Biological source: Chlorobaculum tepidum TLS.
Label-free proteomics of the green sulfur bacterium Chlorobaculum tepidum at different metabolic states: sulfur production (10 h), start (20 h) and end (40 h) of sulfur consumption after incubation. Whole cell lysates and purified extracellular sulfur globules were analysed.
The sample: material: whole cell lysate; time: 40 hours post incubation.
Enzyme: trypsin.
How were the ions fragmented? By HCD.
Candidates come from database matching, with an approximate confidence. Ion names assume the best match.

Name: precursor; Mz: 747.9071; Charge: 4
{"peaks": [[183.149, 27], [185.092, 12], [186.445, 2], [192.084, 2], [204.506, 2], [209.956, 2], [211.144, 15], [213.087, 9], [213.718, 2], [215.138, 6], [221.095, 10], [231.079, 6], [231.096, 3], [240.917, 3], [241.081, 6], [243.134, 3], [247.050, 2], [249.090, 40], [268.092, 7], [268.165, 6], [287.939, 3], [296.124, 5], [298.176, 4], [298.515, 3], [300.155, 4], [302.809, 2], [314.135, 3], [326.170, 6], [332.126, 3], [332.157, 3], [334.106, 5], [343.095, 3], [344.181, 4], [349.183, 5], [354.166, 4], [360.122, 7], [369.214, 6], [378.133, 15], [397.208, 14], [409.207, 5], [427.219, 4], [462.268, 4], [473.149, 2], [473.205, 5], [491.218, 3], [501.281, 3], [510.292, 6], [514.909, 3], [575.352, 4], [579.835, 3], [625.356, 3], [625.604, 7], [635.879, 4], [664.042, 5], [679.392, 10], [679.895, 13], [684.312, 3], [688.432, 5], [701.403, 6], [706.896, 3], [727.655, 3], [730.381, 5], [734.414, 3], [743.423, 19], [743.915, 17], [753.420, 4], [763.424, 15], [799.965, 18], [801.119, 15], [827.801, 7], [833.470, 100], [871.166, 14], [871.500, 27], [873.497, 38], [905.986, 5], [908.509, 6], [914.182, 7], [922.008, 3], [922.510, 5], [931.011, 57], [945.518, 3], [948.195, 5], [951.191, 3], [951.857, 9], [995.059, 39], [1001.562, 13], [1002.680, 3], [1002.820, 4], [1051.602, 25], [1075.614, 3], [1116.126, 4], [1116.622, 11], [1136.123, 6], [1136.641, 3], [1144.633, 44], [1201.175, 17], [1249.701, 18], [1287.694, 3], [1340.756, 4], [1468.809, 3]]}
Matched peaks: [(833.470, "y22+++"), (931.011, "y16++"), (1144.633, "y20++"), (249.090, "b2"), (995.059, "y17++"), (873.497, "y15++"), (183.149, "int. LP-CO"), (871.500, "y23+++ 13C"), (1051.602, "y18++"), (743.423, "y13++"), (799.965, "y14++"), (1249.701, "y22++"), (1201.175, "y21++"), (801.119, "y21+++"), (378.133, "b3"), (763.424, "y20+++"), (211.144, "int. LP"), (397.208, "int. PLGE"), (871.166, "y23+++"), (1001.562, "y9"), (679.895, "y12++ 13C"), (185.092, "b2-CH4SO"), (1116.622, "y19++ 13C"), (221.095, "a2"), (679.392, "y12++"), (213.087, "int. TE-H2O"), (914.182, "y24+++"), (360.122, "b3-H2O"), (510.292, "int. PLGEL"), (268.165, "int. PLG"), (215.138, "int. EL-CO"), (701.403, "y18+++"), (231.079, "b2-H2O"), (326.170, "int. TEL-H2O"), (1136.123, "y20-NH3++"), (473.205, "b4-H2O"), (349.183, "y3"), (688.432, "y6"), (922.510, "y16-H2O++ 13C"), (575.352, "y5"), (1116.126, "y19++"), (462.268, "y4"), (344.181, "int. TEL"), (1340.756, "y12-NH3"), (635.879, "y11++"), (427.219, "b4-CH4SO"), (300.155, "int. LGE"), (1468.809, "y13-NH3"), (231.096, "int. TE"), (922.008, "y16-H2O++"), (491.218, "b4"), (734.414, "y13-H2O++"), (243.134, "int. EL"), (314.135, "b3-CH4SO"), (501.281, "y9++"), (332.157, "y3-NH3")]
Ranking:
1. M(ox)TELPLGELKDFLQSLRPSEILISSR: near certain
Formula: C132H222N34O42S; Precursor mass error: -0.3 ppm; Explained intensity: 81%; Bond coverage: 19 of 25; Source protein: DNA mismatch repair protein MutS (mutS, Q8KCC0); Residues: 163-188; Organism: Chlorobaculum tepidum; Measured neutral mass: 2987.599 Da; Order not fixed by the main ion series: M1-T2, L16-R17, P18-E20, S24-R26